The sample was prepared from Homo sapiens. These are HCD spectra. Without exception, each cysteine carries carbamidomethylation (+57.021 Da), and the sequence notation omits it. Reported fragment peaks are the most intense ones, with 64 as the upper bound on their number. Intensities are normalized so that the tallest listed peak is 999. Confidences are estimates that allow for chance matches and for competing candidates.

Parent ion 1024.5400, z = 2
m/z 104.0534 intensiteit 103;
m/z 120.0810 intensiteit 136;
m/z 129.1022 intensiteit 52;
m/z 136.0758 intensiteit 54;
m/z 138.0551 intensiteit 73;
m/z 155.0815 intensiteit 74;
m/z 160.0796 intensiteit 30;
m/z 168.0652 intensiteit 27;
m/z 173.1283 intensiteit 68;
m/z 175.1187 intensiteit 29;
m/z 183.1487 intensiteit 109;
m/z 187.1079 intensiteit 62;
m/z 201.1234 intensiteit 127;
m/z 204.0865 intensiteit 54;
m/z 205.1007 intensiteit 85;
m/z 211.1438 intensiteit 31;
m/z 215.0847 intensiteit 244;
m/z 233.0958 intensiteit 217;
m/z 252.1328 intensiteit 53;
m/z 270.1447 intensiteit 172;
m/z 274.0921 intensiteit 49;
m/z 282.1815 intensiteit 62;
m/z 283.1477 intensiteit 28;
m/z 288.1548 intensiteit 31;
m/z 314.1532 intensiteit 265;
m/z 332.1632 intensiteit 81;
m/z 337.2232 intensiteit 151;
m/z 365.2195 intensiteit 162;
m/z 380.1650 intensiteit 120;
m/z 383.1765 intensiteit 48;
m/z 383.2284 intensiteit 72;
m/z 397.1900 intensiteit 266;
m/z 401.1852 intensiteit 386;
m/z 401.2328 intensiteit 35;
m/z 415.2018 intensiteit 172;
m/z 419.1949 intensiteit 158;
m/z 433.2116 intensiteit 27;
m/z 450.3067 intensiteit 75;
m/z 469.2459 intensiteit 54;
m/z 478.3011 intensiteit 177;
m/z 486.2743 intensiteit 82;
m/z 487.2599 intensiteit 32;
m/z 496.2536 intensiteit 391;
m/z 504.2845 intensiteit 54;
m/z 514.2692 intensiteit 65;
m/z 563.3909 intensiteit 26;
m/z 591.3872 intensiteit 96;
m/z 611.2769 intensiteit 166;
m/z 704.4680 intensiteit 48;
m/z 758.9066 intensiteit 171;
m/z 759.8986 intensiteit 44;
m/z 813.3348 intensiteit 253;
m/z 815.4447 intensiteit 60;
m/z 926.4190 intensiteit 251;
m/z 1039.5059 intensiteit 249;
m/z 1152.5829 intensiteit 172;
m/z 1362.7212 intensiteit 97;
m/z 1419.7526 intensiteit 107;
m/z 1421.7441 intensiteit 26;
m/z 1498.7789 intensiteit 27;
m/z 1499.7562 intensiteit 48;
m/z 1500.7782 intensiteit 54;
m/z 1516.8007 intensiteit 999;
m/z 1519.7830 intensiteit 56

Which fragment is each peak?
m/z 1516.8007: y14
m/z 496.2536: y4
m/z 401.1852: b4-H2O
m/z 314.1532: b3-H2O
m/z 813.3348: y7
m/z 926.4190: y8
m/z 1039.5059: y9
m/z 215.0847: b2-H2O
m/z 233.0958: b2
m/z 478.3011: internal PGPIL
m/z 270.1447: internal TVS-H2O
m/z 1152.5829: y10
m/z 758.9066: y14 2+
m/z 611.2769: y5
m/z 365.2195: internal LPGP
m/z 419.1949: b4
m/z 120.0810: immonium F
m/z 201.1234: internal TV
m/z 183.1487: internal LP-CO
m/z 1419.7526: y13
m/z 104.0534: immonium M
m/z 1362.7212: y12
m/z 591.3872: internal PGPILL
m/z 205.1007: a2
m/z 332.1632: b3
m/z 155.0815: internal PG
m/z 173.1283: internal TV-CO
m/z 514.2692: b5-H2O
m/z 187.1079: internal VS
m/z 815.4447: y15 2+
m/z 252.1328: internal PGP
m/z 1499.7562: y14-NH3
m/z 211.1438: internal LP
m/z 288.1548: internal TVS
m/z 175.1187: y1
m/z 1498.7789: y14-H2O

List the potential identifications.
MTVSLPGPILLLSDDSSFR, probability 99%

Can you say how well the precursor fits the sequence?
Against the calculated m/z of 1024.5403, the error is -0.3 ppm.

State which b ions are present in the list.
b2, b3 and b4.